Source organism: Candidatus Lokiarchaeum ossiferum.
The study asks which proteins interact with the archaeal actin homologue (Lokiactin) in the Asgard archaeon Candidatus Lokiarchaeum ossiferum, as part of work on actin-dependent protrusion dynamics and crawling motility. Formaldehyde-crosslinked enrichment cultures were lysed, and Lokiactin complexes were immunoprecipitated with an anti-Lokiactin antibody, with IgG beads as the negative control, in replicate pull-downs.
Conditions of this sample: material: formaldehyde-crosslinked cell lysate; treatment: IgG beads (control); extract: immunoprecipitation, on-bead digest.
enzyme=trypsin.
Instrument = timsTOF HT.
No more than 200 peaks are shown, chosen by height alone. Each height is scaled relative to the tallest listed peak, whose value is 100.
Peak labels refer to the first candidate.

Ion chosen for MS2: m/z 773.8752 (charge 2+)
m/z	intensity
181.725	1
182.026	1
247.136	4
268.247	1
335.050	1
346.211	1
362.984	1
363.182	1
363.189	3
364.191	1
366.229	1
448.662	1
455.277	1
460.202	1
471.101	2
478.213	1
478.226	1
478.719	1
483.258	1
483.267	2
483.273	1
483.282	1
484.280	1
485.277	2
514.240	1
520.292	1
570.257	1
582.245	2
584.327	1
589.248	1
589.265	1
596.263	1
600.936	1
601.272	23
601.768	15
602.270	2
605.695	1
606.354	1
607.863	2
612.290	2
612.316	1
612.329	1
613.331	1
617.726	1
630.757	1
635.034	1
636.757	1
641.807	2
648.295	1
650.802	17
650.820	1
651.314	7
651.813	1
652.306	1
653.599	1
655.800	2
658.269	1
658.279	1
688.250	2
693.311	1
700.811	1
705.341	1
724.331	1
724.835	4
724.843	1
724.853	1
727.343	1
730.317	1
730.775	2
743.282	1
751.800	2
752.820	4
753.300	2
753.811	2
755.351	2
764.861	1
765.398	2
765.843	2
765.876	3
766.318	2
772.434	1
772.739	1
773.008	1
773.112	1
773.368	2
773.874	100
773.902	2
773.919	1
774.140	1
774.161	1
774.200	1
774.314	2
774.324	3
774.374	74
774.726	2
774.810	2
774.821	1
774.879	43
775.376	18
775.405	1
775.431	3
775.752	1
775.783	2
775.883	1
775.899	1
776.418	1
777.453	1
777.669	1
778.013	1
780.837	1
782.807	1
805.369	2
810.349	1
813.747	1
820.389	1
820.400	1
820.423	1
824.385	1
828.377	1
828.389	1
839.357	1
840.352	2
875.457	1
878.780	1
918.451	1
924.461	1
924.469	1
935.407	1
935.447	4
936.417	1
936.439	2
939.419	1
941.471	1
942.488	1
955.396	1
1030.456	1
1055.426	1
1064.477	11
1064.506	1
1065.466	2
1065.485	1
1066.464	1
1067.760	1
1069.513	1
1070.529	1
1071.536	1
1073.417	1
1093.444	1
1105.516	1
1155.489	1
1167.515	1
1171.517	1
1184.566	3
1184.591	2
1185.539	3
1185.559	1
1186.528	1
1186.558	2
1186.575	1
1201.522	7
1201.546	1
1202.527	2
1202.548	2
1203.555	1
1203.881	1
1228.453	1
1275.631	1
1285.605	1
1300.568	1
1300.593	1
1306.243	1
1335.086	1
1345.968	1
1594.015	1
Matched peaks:
- y3, 363.189
- y4, 478.213
- y7, 820.400
- y8, 935.447
- y9, 1064.477
- y10, 1201.522
- y10^2, 601.272
- y11, 1300.593
- y11^2, 650.802
- y12^2, 724.331
- b3, 346.211
- b4, 483.273
- b5, 612.316
- b6, 727.343
- b7, 828.389
- b8, 941.471
- b9, 1069.513
- b10, 1184.566
- b11, 1285.605
- b12^2, 700.811
- y4-H2O, 460.202
- y5-NH3, 589.248
- y11-H2O^2, 641.807
- b10-NH3, 1167.515
- a4, 455.277
- prec-H2O^2, 764.861
- prec^2, 773.874
- y3 M+1, 364.191
- y10^2 M+1, 601.768
- y10^2 M+2, 602.270
- y9 M+1, 1065.485
- b10 M+1, 1185.559
- y10 M+1, 1202.527
First choice: VFVHEDTIQDTDK, firm, 99%
Modifications: none; Chemical formula: C67H103N17O25; Calculated monoisotopic mass: 1545.7311 Da; Bond coverage: 12 of 12; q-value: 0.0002; Observed mass: 1545.736 Da